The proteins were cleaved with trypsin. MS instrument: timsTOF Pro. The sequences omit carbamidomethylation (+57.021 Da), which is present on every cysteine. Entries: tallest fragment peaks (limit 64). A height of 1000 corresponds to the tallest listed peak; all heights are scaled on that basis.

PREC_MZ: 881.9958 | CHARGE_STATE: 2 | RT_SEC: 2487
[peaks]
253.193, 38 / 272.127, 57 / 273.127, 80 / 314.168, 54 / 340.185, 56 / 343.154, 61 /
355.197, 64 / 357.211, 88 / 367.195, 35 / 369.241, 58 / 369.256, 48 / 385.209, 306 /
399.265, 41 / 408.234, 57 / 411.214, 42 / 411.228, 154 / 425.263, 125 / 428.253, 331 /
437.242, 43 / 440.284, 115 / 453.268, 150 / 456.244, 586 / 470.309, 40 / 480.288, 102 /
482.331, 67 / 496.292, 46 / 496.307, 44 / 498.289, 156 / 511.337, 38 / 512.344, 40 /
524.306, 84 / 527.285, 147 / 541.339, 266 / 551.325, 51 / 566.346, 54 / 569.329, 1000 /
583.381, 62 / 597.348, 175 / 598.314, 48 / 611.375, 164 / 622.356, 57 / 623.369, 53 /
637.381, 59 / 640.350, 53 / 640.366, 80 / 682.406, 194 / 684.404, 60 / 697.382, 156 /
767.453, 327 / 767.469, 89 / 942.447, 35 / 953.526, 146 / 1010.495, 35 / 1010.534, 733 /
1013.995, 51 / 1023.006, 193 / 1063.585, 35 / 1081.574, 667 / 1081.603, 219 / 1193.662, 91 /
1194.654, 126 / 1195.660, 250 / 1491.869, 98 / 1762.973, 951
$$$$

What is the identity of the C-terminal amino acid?
R (arginine).

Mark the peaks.
y3 +HLR	425.263
y4 +A	496.292
y5 +T	597.348
y7 +GI	767.453
y9 +AD	953.526
y10 +G	1010.534
y11 +A	1081.574
y12 +I	1194.654
y15 +LAL	1491.869
b3 +AAE	272.127
b4 +L	385.209
b5 +A	456.244
b6 +L	569.329
b7 +I	682.406
y3-17	408.234
y11-18	1063.585
b4-18	367.195
b6-18	551.325
a4	357.211
a5	428.253
precursor	1762.973

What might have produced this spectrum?
AAELALIAGADGITAHLR 99%